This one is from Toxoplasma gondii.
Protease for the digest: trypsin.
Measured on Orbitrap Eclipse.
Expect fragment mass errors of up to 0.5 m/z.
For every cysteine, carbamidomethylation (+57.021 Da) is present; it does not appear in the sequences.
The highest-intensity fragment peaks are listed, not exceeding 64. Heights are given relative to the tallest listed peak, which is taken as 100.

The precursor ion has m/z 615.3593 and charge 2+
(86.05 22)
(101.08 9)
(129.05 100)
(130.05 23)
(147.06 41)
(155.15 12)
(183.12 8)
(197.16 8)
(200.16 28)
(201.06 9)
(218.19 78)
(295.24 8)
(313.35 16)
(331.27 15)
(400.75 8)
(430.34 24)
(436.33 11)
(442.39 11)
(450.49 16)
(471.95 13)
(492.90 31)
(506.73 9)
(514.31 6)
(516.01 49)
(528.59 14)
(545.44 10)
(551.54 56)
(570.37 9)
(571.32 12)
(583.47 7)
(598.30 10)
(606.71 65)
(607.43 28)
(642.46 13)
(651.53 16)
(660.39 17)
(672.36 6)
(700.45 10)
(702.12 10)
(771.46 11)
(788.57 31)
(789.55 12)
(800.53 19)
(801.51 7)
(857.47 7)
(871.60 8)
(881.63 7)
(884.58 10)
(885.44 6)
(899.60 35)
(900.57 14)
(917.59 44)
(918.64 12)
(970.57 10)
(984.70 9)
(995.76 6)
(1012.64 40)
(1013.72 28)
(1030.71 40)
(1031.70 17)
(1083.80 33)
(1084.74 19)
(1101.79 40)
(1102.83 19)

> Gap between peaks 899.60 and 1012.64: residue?
That is a gap of 113.04, so it matches leucine or isoleucine (L/I) (residue mass 113.08).

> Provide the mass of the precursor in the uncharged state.
In daltons, 1228.704, from (m/z − 1.00728) × 2.

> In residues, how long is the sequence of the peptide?
A total of 11 residues.

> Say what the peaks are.
y1 +K (147.06), y2 +A (218.19), y3 +I (331.27), y4 +V (430.34), y5 +D (545.44), y6 +D (660.39), y7 +K (788.57), y8 +E (917.59), y9 +L (1030.71), y9²⁺ (516.01), y10 +A (1101.79), y10²⁺ (551.54), b2 +KA (200.16), b3 +L (313.35), b4 +E (442.39), b5 +K (570.37), b7 +DD (800.53), b7²⁺ (400.75), b8 +V (899.60), b9 +I (1012.64), b10 +A (1083.80), y6-H2O (642.46), b2-NH3 (183.12), b3-H2O (295.24), b8-H2O (881.63), b9-NH3 (995.76), a8 (871.60), a9 (984.70), b8²⁺ or y8-H2O²⁺ (450.49), p-H2O²⁺ (606.71), imm(L/I) (86.05), y7 M+1 (789.55), b7 M+1 (801.51), y8 M+1 (918.64), b9 M+1 (1013.72), y9 M+1 (1031.70), b10 M+1 (1084.74), y10 M+1 (1102.83)

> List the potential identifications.
KALEKDDVIAK, very high, 99%

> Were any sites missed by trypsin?
Count: 2. Location: after K1 and K5.